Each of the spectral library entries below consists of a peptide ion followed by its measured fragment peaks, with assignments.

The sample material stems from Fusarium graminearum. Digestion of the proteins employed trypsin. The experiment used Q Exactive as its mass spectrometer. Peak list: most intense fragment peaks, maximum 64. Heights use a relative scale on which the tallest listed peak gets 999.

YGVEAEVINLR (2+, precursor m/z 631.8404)
91.0548;52 / 102.0557;62 <Imm-E> / 110.0719;23
116.0712;19 / 119.0495;22 / 120.0815;30
129.1026;166 <int. GV-CO> / 136.0761;804 <Imm-Y> / 147.1133;21
148.0761;38 / 157.0975;130 <int. GV> / 173.0929;22 <int. EA-CO>
175.1194;180 <y1> / 183.0768;39 <int. EA-H2O> / 193.0977;129 <a2>
200.1393;21 <int. IN-CO> / 201.0875;68 <int. EA> / 201.1239;121 <int. VE-CO>
221.0926;828 <b2> / 228.1344;47 <int. IN> / 229.1187;161 <int. VE>
247.1081;35 / 247.1444;19 / 271.1762;29 <y2-NH3>
275.1386;89 / 286.1399;81 <int. GVE> / 287.1035;24
288.2043;53 <y2> / 292.1659;36 <a3> / 300.1556;75 <int. VEA>
302.1494;20 <b3-H2O> / 312.1188;28 <int. EAE-H2O> / 320.1615;206 <b3>
330.1309;50 <int. EAE> / 346.1389;19 / 350.1344;22
357.1781;45 <int. GVEA> / 358.1768;22 / 385.2196;81 <y3-NH3>
386.1712;29 / 402.2468;202 <y3> / 404.1823;29
411.1873;37 / 421.2166;39 / 429.1983;32 <int. VEAE>
431.1947;26 <b4-H2O> / 449.2045;65 <b4> / 475.2202;28
492.2450;29 / 498.3037;27 <y4-NH3> / 515.3316;355 <y4>
614.4005;460 <y5> / 622.8356;20 <precursor-H2O++> / 623.3345;30 <precursor-NH3++>
649.2839;23 <b6> / 725.4332;40 <y6-H2O> / 743.4430;581 <y6>
814.4802;999 <y7> / 816.4762;24 / 925.5126;159 <y8-H2O>
943.5229;959 <y8> / 1042.5895;110 <y9> / 1081.5988;25 <y10-H2O>
1099.6139;295 <y10>
Estimated confidence: confident